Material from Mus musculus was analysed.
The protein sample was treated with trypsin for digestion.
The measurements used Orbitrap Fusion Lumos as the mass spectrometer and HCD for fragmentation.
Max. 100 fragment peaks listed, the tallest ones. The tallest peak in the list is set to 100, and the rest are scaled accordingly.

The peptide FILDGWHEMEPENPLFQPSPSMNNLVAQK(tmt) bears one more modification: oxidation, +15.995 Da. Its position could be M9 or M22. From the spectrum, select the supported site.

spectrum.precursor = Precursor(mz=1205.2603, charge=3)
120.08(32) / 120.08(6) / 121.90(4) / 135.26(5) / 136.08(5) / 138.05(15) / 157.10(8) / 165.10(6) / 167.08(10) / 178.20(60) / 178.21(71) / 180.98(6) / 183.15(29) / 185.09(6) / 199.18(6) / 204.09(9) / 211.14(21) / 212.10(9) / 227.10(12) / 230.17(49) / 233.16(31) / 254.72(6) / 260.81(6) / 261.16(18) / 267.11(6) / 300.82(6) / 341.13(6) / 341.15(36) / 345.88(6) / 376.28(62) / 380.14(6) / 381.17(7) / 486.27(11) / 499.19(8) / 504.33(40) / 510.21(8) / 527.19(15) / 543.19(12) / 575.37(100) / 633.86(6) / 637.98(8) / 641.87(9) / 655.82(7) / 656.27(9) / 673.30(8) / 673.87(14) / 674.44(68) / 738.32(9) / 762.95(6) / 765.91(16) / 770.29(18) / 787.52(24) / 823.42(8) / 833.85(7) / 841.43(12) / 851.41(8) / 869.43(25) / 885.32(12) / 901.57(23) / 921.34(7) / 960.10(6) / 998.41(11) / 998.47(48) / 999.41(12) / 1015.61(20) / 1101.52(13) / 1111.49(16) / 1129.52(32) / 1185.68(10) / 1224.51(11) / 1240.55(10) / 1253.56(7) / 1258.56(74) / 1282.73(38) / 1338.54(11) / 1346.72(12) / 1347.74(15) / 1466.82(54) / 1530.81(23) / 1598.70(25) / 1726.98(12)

M22 is the modified position, so the peptide reads FILDGWHEMEPENPLFQPSPSM(ox)NNLVAQK(tmt). The fragment evidence, b9 at 1129.52, b10 at 1258.56 and b13 at 1598.70, agrees with M22 but not with M9.

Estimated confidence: 98%
Labelled peaks: 120.08 -> immonium F, 157.10 -> internal-PS-CO, 167.08 -> internal-PS-H2O, 183.15 -> internal-PL-CO, 185.09 -> internal-PS, 211.14 -> internal-PL, 212.10 -> internal-NP, 227.10 -> internal-EP, 230.17 -> intact tag, 233.16 -> a2, 261.16 -> b2, 267.11 -> internal-HE, 341.15 -> internal-PEN, 376.28 -> y1, 381.17 -> internal-GWH, 486.27 -> internal-PLFQ, 504.33 -> y2, 510.21 -> internal-GWHE, 527.19 -> internal-HEME, 575.37 -> y3, 641.87 -> y10-CH4SO^2+, 673.30 -> internal-PSM(ox)NNL, 673.87 -> y10^2+, 674.44 -> y4, 765.91 -> y12^2+, 787.52 -> y5, 841.43 -> a7, 851.41 -> b7-H2O, 869.43 -> b7, 901.57 -> y6, 998.47 -> b8, 1015.61 -> y7, 1101.52 -> a9, 1129.52 -> b9, 1185.68 -> y9-CH4SO, 1240.55 -> b10-H2O, 1258.56 -> b10, 1282.73 -> y10-CH4SO, 1346.72 -> y10, 1466.82 -> y12-CH4SO, 1530.81 -> y12, 1598.70 -> b13